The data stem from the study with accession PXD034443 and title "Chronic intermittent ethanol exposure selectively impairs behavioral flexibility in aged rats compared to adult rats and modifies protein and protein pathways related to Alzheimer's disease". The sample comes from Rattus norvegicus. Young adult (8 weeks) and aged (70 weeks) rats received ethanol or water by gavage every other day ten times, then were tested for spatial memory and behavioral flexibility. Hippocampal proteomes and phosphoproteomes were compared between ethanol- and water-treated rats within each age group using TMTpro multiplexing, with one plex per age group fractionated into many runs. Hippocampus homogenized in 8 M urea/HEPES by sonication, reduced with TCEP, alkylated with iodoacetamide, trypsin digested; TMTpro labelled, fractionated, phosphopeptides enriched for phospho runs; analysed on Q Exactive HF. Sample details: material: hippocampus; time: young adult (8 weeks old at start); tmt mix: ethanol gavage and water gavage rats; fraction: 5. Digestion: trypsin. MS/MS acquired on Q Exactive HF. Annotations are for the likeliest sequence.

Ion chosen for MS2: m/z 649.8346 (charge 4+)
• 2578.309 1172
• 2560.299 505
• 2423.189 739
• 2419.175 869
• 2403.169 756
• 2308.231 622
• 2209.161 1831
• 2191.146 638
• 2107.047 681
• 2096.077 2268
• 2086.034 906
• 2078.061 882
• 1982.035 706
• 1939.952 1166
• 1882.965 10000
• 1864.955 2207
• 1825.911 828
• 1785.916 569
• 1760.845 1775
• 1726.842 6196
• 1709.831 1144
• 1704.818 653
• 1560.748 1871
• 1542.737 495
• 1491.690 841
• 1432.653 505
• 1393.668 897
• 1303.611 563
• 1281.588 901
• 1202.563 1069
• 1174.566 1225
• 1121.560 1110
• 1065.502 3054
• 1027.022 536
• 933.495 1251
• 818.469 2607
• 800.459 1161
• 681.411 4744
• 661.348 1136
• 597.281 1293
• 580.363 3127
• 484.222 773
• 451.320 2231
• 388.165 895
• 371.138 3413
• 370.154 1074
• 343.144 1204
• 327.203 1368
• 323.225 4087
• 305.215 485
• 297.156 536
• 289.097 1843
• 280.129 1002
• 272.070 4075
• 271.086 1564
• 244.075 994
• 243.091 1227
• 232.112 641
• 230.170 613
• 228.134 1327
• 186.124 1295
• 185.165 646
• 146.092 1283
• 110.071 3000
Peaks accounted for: 451.320 (y1 +K(tmtpro)) | 580.363 (y2 +E) | 681.411 (y3 +T) | 818.469 (y4 +H) | 933.495 (y5 +D) | 1121.560 (y7 +GM) | 1281.588 (y8 +C(cam)) | 800.459 (y4-18) | 1560.748 (y11-18) | 1760.845 (b13-18) | 327.203 (internal VIN) | 110.071 (imm H) | 305.215 (whole tag)
Ranked matches: {"(tmtpro)-QC(cam)VINVPSLC(cam)GMDHTEK(tmtpro)": "fairly high"}
PTMs: a TMTpro tag on the N-terminus, carbamidomethylation on C2, carbamidomethylation on C10 and a TMTpro tag on K17; Chemical formula: C97[13C]14H184N26[15N]4O34S3; Matched intensity: 25%; Bond coverage: 7 of 16; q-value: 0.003; Source protein: Protein kinase C alpha type (Prkca, P05696); Position in protein: 142-158; Protein's organism: Rattus norvegicus